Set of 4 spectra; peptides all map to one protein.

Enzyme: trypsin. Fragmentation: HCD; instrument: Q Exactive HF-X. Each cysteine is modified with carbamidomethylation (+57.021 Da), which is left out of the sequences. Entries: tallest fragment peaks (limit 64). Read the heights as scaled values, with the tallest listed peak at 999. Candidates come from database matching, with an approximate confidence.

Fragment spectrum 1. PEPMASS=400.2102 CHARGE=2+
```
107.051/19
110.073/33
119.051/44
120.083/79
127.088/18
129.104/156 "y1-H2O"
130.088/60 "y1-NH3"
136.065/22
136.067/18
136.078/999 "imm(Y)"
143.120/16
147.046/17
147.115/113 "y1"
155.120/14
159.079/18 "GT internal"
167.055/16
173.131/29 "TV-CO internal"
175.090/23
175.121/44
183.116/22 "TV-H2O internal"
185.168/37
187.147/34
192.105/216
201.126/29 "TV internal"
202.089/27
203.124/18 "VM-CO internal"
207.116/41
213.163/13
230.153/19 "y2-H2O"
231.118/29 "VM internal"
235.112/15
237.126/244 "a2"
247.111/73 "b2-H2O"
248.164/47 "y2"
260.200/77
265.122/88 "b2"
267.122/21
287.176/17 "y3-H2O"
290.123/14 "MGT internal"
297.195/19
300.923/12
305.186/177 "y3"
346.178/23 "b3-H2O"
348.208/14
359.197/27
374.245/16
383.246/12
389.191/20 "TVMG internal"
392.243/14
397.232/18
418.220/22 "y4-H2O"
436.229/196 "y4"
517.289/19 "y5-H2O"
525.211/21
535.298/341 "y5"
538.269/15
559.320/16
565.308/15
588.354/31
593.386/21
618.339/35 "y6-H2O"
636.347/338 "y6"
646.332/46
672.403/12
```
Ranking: {"YTVMGTK": "99%"}

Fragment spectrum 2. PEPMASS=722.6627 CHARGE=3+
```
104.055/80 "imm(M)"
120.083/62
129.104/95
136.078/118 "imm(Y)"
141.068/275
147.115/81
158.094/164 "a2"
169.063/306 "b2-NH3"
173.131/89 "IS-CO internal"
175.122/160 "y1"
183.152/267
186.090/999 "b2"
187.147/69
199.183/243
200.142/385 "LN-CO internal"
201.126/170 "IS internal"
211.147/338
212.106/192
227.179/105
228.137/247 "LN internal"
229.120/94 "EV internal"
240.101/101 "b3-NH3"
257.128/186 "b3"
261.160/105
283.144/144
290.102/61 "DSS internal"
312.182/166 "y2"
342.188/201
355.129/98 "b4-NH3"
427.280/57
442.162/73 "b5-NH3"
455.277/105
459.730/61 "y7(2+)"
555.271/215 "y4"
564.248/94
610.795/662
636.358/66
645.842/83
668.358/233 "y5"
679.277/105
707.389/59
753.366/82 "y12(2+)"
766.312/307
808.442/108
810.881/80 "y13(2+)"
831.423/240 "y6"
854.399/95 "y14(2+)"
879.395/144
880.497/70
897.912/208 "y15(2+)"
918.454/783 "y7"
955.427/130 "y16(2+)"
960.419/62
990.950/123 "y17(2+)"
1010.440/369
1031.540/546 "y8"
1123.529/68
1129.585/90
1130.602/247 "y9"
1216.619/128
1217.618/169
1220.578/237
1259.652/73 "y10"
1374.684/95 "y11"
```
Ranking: {"ANADSSDMDEVISYLNEHR": "99%"}

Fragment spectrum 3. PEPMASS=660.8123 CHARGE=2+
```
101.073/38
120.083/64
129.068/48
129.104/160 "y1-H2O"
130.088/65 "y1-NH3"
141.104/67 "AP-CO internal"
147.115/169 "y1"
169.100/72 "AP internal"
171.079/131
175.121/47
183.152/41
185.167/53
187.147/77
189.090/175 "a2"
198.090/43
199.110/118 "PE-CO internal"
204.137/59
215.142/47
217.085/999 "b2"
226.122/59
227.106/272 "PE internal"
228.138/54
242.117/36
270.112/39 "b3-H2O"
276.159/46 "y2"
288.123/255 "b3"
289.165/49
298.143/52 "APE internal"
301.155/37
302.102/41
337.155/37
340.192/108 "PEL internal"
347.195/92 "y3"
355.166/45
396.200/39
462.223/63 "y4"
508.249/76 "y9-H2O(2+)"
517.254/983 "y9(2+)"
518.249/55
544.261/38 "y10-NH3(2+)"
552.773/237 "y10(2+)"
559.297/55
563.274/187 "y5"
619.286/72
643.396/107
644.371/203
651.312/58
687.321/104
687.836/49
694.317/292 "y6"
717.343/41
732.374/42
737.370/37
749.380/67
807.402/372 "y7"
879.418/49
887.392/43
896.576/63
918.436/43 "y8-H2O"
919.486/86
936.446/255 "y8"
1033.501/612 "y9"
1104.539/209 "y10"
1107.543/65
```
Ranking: {"TDAPELMTDAEK": "99%"}

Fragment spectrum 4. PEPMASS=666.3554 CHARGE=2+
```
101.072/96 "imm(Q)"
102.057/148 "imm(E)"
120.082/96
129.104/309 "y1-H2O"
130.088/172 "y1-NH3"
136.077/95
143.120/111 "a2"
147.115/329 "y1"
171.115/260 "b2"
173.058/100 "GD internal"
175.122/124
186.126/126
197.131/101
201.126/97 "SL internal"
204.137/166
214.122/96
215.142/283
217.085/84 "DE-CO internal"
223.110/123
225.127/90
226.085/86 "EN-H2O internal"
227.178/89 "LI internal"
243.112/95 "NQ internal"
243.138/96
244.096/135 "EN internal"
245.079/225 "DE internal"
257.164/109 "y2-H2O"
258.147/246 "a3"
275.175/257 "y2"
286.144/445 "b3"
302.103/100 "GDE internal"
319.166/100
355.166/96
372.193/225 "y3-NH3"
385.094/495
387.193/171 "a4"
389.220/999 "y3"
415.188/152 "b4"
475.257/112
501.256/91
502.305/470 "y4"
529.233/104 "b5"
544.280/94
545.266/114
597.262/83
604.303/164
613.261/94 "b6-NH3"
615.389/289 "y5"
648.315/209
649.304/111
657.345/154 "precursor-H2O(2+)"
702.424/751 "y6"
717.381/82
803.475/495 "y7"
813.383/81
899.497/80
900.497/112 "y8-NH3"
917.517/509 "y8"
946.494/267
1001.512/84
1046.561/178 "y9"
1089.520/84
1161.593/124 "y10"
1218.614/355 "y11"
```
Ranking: {"LGDENTSLINQK": "99%"}

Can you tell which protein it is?
LTA synthase family protein (RAK27_01145, A0AAW9K4K4, Carnobacterium maltaromaticum).

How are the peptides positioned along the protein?
ANADSSDMDEVISYLNEHR (221-239), YTVMGTK (590-596), LGDENTSLINQK (672-683), TDAPELMTDAEK (694-705).

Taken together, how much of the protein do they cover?
Of the 724 residues in the protein, the peptides cover 50, or 7%.